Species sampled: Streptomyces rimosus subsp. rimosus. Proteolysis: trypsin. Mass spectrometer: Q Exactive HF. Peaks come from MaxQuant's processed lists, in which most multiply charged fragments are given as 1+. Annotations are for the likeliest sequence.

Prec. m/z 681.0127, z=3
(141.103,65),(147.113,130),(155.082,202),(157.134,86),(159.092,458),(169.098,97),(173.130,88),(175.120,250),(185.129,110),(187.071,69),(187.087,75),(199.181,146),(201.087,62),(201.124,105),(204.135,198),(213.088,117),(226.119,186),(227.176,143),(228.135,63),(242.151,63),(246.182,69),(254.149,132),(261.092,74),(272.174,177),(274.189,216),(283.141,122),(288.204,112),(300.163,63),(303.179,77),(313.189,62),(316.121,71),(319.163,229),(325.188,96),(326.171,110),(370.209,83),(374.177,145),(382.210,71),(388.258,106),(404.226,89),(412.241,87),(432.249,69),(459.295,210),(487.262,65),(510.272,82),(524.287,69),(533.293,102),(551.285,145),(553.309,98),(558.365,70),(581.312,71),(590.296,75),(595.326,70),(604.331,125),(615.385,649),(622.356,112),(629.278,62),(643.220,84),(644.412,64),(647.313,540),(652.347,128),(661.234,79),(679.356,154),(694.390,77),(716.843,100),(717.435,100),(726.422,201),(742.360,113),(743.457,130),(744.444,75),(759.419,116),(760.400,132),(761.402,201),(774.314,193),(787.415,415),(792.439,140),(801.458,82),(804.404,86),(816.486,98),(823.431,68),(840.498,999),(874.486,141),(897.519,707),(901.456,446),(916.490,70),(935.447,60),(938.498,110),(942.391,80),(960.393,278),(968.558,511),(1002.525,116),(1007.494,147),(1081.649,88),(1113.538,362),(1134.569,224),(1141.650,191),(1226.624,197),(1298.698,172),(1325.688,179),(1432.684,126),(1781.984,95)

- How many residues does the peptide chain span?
  It has 20 residues.

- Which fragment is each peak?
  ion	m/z
y1	147.113
immonium W	159.092
a2	173.130
b2	201.124
int AGP	226.119
int GVA	228.135
int LAG	242.151
y2	246.182
int GPQ	283.141
int VAAA	313.189
int PQGV	382.210
y4	388.258
y9-NH3 2+	412.241
y5	459.295
int PQGVAA	524.287
y6	558.365
y7	615.385
y8-NH3	726.422
b7	774.314
y9	840.498
y10	897.519
b8-H2O	942.391
b8	960.393
y11	968.558
y12	1081.649

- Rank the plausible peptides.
  LSEEDAEWLAGPQGVAAAVK
Certainty: 99%
Lower-ranked matches: nothing close

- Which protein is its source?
  2-dehydro-3-deoxygluconokinase (kdgK4, A0ABY3ZB61), residues 189 to 208.

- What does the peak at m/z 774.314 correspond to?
  The ion at m/z 774.314 is b7, corresponding to the first 7 residues (LSEEDAE), charge 1+.

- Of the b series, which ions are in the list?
  b2, b7 and b8.